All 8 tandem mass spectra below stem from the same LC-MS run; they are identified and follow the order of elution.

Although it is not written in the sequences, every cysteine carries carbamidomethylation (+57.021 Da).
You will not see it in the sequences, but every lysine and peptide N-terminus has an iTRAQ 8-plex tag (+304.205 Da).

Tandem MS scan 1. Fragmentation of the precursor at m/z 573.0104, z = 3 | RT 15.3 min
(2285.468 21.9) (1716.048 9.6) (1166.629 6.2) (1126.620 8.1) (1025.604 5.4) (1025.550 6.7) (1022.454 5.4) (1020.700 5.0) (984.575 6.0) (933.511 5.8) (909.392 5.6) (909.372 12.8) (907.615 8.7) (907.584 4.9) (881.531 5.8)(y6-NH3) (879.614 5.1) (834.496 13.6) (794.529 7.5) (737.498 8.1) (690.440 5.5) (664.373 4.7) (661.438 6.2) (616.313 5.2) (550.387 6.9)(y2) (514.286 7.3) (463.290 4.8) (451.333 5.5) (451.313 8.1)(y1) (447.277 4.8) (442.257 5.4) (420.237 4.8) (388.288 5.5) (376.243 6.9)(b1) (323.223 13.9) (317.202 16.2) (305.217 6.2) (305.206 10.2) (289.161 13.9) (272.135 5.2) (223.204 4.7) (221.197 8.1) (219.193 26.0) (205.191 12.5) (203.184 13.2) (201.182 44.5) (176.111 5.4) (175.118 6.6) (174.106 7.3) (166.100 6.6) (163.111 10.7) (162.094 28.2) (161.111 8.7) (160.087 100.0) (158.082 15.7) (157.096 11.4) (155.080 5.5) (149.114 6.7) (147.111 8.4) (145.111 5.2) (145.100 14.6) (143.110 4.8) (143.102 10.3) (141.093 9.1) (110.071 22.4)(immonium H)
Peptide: ALTQTGGPHVK
Certainty: good
Elemental formula: C62[13C]14H129N21[15N]2O21
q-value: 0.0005

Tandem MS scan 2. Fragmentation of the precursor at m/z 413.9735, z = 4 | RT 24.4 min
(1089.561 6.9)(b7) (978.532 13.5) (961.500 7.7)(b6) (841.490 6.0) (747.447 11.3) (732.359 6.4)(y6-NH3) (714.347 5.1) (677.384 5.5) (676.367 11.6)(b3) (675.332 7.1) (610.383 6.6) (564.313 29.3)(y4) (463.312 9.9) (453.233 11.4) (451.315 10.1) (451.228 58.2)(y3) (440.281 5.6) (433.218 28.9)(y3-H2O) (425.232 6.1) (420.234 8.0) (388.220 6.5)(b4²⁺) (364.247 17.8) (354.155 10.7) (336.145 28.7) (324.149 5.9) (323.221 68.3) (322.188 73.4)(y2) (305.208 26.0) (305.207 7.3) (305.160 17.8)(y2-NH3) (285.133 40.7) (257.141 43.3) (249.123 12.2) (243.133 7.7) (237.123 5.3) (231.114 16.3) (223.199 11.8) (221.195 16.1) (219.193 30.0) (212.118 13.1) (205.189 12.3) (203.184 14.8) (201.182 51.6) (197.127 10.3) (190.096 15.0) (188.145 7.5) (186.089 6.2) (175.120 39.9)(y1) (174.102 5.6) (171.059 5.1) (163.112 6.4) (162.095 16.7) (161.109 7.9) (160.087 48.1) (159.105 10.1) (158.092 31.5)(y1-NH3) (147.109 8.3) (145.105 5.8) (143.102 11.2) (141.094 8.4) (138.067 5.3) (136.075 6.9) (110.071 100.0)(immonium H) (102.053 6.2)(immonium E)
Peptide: HFSVEGQLEFR
Certainty: firm
Elemental formula: C68[13C]7H113N20[15N]O21
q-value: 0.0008

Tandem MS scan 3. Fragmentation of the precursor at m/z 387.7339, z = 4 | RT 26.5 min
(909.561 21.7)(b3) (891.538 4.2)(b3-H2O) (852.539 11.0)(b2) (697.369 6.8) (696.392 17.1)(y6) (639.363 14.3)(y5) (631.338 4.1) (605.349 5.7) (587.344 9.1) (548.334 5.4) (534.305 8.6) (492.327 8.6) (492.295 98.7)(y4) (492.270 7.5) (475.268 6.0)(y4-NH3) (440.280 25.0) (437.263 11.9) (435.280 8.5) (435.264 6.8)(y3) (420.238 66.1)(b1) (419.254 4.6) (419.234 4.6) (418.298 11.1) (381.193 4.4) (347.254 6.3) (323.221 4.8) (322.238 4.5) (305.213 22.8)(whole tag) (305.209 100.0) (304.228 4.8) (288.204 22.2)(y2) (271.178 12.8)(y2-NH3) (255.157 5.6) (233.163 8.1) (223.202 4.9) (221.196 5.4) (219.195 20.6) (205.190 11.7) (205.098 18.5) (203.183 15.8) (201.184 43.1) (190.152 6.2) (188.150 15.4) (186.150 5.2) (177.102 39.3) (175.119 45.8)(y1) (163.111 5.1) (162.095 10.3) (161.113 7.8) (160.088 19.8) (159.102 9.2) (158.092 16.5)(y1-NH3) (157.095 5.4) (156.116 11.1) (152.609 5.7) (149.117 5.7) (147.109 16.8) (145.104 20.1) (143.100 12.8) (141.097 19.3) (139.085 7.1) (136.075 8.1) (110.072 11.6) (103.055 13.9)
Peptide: DKGFGFIR
Certainty: firm
Elemental formula: C58[13C]14H114N18[15N]2O17
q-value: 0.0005

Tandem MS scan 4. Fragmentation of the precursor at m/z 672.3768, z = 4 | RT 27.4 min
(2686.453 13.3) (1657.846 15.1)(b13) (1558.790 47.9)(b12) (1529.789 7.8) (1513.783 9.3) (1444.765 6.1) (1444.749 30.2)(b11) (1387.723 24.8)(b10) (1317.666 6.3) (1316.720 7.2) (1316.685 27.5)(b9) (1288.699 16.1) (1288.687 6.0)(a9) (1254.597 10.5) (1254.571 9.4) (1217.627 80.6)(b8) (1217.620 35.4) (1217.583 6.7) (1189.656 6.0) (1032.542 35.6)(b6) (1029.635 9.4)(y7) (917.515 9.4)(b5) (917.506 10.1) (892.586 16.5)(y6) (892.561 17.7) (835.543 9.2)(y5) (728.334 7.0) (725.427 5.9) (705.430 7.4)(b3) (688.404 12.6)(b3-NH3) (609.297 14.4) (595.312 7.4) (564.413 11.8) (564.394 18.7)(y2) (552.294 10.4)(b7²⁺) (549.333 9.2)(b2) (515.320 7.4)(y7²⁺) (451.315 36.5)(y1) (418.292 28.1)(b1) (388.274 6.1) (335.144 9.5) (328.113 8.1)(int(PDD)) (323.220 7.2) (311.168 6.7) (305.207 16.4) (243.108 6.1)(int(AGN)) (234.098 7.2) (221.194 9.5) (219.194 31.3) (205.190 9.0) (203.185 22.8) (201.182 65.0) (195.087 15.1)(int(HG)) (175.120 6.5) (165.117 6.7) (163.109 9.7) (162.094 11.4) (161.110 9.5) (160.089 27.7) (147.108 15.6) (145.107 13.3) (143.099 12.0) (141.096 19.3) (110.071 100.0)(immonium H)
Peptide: IMRPDDANVAGNVHGGTILK
Certainty: firm
Elemental formula: C102[13C]14H196N34[15N]2O34S
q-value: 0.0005

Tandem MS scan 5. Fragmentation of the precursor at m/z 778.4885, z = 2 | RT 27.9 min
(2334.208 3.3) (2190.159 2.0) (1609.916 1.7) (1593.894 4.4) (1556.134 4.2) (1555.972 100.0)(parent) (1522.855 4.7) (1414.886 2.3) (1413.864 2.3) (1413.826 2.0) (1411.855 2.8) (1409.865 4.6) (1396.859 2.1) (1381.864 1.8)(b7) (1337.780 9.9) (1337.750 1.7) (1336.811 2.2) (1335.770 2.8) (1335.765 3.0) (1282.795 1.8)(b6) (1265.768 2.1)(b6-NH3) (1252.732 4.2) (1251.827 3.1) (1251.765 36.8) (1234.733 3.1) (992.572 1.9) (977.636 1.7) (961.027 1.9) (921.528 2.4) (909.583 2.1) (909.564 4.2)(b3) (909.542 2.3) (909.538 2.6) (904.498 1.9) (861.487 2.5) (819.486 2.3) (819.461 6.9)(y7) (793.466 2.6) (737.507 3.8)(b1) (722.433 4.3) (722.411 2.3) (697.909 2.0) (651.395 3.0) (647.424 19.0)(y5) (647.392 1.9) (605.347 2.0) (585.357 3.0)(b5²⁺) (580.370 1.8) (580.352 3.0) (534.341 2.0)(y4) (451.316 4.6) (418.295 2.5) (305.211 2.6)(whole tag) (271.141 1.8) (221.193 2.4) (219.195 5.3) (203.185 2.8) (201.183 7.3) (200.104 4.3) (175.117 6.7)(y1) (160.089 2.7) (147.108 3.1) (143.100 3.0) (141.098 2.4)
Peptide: KGDIFLVR
Certainty: good
Elemental formula: C58[13C]14H122N18[15N]2O17
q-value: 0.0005

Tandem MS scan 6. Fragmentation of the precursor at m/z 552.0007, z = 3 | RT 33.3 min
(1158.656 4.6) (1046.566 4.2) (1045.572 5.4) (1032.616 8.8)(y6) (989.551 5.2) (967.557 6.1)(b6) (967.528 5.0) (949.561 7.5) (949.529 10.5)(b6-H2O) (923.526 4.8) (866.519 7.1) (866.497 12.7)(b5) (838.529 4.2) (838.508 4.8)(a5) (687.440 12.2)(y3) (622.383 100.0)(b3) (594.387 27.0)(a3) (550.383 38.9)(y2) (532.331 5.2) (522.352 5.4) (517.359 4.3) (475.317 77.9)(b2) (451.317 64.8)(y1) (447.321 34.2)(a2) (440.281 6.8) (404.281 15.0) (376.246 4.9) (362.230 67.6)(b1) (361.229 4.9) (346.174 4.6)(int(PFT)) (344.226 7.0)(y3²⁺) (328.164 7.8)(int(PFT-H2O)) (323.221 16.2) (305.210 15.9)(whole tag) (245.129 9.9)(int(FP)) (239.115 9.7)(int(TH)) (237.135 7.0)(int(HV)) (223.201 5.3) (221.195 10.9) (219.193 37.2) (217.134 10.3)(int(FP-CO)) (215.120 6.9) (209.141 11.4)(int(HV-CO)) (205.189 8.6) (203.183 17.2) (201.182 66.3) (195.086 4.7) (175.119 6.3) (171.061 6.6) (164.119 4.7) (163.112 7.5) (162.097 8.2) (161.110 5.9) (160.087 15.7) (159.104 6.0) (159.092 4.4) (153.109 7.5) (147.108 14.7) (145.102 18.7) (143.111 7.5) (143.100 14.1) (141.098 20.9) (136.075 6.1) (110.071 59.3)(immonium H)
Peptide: GLFPFTHVK
Certainty: firm
Elemental formula: C66[13C]14H124N18[15N]2O17
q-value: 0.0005

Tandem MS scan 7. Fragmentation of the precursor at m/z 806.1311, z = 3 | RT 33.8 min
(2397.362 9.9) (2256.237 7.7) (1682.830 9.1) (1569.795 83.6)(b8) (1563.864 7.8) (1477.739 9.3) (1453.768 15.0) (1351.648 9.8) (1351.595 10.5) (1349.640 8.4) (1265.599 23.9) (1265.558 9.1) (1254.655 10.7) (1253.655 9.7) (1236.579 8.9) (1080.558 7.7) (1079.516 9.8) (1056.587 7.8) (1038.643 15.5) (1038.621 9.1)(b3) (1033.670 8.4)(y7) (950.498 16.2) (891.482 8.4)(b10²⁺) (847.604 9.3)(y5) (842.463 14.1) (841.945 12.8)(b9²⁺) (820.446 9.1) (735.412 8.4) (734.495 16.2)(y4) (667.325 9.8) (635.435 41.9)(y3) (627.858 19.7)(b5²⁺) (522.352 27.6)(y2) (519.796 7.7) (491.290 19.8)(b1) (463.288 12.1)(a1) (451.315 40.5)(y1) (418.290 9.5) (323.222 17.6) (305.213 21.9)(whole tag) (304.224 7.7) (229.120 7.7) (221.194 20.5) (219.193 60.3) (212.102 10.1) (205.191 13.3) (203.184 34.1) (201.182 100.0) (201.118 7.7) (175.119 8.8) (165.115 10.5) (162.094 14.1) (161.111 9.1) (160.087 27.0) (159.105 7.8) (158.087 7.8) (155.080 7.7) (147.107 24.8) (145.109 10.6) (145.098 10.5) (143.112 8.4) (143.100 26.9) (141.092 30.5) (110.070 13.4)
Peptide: WKDTDEADLVLAK
Certainty: firm
Elemental formula: C88[13C]21H178N25[15N]3O32
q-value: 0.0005

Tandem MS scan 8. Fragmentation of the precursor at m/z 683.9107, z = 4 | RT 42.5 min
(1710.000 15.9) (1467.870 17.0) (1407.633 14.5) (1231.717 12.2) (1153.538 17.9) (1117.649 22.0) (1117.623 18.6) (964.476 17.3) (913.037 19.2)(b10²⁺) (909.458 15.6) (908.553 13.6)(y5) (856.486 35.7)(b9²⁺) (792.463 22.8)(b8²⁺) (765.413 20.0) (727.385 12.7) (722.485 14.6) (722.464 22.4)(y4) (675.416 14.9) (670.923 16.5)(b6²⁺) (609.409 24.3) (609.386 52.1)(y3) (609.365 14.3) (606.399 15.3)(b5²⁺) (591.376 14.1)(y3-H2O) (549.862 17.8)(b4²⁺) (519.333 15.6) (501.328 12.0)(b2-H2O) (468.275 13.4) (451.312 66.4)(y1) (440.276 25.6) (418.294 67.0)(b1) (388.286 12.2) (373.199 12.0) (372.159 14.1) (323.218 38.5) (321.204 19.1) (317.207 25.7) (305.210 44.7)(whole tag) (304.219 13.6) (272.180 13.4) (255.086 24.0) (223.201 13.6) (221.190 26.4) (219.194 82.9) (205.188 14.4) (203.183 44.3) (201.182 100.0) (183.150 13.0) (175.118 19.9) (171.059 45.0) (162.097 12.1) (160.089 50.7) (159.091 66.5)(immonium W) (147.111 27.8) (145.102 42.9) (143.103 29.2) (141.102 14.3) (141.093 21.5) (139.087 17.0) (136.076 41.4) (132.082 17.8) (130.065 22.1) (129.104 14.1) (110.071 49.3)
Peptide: LTFKLEQDQLWIGTK
Certainty: firm
Elemental formula: C106[13C]21H206N29[15N]3O33
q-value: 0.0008

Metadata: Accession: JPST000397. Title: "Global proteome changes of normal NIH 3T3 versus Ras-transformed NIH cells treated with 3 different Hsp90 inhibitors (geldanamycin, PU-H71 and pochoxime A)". Material from Mus musculus was analysed. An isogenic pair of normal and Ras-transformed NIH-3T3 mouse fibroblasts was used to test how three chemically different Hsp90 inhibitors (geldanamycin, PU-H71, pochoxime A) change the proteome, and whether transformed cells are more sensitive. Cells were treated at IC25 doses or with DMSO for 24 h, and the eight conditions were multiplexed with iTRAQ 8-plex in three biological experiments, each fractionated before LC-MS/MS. Digestion enzyme: trypsin. The mass spectrometer was TripleTOF 5600.